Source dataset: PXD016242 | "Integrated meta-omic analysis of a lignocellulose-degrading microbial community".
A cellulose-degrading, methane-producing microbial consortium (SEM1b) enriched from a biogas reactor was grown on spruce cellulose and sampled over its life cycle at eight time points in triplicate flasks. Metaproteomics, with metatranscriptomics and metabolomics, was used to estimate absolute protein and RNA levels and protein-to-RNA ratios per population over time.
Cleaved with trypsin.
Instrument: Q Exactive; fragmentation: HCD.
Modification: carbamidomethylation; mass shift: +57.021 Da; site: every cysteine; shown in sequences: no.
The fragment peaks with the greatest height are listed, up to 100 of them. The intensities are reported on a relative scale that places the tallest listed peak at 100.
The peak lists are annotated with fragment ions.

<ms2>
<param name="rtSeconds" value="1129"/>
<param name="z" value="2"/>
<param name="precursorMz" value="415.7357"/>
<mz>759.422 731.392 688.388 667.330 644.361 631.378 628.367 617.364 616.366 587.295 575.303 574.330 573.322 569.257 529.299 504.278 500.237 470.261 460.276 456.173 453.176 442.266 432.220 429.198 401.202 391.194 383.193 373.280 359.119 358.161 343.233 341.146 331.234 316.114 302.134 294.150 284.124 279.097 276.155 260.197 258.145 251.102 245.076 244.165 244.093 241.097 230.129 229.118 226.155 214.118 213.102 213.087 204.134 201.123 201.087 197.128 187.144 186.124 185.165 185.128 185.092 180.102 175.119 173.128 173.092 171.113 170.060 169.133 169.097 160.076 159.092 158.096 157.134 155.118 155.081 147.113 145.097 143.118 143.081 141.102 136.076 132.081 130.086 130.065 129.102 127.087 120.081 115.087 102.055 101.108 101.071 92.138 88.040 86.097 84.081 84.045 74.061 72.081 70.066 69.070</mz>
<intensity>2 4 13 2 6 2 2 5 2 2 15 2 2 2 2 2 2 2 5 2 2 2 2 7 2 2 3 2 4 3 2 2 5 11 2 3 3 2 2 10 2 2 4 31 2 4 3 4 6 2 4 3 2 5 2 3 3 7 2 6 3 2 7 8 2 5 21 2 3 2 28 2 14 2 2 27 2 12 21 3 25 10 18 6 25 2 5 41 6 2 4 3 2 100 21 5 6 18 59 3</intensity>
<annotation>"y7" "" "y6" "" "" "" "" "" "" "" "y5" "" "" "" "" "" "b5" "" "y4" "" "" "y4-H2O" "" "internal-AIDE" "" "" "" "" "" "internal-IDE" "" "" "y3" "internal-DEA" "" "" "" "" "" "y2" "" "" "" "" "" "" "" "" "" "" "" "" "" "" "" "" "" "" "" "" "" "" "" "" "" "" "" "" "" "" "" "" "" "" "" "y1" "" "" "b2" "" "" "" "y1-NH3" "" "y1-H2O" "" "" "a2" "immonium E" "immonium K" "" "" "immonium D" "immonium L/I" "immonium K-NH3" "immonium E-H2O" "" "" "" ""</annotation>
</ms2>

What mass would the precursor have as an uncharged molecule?
M = (m/z − 1.00728) × 2 = 829.457 Da.

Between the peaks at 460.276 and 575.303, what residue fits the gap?
gap=115.027; residue=aspartate (D); residue mass=115.027

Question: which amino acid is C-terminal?
Lysine, written K.

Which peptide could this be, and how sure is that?
AAIDEALK (firm)

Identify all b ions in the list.
b2 and b5.